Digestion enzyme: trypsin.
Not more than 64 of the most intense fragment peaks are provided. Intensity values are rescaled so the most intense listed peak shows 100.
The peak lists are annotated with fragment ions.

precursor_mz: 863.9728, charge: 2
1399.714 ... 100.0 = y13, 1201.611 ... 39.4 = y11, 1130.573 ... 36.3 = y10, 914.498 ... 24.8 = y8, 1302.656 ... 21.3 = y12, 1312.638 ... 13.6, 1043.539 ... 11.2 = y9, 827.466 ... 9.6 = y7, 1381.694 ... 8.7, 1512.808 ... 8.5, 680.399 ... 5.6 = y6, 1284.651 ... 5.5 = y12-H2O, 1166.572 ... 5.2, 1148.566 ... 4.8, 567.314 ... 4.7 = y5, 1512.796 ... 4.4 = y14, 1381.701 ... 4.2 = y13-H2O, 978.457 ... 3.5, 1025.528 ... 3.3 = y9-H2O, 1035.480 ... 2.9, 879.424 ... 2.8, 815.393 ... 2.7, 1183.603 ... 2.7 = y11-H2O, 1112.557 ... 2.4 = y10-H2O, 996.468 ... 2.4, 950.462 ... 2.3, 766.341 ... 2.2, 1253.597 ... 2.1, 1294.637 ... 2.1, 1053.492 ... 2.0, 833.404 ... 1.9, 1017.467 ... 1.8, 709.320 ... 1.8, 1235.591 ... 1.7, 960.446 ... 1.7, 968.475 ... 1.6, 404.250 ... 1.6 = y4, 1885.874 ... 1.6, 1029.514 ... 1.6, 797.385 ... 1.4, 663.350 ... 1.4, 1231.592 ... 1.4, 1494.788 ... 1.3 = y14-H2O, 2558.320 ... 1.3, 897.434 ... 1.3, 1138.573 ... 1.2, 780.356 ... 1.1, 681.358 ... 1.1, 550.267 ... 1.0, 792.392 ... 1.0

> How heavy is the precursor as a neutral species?
Applying (m/z − 1.00728) × 2 yields 1725.931 Da.

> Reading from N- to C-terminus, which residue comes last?
Lysine, symbol K.

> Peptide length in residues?
The peptide is 16 residues long.

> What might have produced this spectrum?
{"ITLPTASESFLYGISK": "99%"}

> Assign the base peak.
For m/z 1399.714, the assignment is y13: the last 13 residues (PTASESFLYGISK), charge 1+.

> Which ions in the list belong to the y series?
y4, y5, y6, y7, y8, y9, y10, y11, y12, y13 and y14.